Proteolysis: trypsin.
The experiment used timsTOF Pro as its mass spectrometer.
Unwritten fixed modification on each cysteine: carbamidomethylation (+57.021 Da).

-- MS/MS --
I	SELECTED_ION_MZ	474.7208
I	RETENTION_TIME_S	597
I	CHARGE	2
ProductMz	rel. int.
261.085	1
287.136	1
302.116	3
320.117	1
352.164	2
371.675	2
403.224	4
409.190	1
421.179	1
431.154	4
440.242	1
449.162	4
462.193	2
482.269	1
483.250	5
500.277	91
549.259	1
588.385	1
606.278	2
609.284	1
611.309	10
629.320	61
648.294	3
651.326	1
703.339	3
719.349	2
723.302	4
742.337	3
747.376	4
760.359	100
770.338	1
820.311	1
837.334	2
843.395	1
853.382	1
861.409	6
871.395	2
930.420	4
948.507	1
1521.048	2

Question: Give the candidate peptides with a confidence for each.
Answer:
- STMEPVER - 99%

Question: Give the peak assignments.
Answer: {"287.136": "y2-NH3", "302.116": "b3-H2O", "371.675": "y6-H2O++", "403.224": "y3", "431.154": "b4-H2O", "449.162": "b4", "482.269": "y4-H2O", "483.250": "y4-NH3", "500.277": "y4", "611.309": "y5-H2O", "629.320": "y5", "742.337": "y6-H2O", "760.359": "y6", "843.395": "y7-H2O", "861.409": "y7"}

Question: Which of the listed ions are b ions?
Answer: b4.

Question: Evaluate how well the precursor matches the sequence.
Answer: From the calculated m/z, 474.7264, an error of -11.8 ppm follows.

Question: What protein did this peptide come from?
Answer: Heat shock protein 70 (PDIGIT_LOCUS3499, A0A9W4XRU6), residues 310 to 317.